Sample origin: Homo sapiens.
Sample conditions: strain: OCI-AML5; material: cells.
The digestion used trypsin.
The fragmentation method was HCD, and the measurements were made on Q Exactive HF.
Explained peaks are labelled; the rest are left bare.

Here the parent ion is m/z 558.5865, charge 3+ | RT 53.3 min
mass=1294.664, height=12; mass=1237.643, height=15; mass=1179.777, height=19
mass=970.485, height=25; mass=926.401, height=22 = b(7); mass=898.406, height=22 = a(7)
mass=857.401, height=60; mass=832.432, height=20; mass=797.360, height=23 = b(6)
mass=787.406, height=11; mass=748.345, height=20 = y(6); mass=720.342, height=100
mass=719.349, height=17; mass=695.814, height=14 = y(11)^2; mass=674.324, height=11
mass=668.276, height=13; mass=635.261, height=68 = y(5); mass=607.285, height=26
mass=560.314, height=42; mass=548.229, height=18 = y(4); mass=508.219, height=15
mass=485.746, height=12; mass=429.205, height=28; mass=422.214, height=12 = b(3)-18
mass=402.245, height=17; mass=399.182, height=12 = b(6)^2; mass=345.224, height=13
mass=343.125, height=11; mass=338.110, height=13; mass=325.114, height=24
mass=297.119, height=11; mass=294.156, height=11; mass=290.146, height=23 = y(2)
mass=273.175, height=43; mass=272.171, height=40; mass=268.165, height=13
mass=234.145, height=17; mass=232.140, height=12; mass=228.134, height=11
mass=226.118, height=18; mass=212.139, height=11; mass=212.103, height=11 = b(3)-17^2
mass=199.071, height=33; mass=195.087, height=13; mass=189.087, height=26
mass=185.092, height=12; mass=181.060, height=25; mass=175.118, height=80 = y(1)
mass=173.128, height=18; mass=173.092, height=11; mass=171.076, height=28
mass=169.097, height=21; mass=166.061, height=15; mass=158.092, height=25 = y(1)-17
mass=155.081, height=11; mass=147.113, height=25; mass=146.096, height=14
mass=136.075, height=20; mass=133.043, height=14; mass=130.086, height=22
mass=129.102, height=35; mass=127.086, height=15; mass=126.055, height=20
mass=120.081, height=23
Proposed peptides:
- (+26.02)-EQRPMEELSEEDR, fair
Measured neutral mass: 1672.738 Da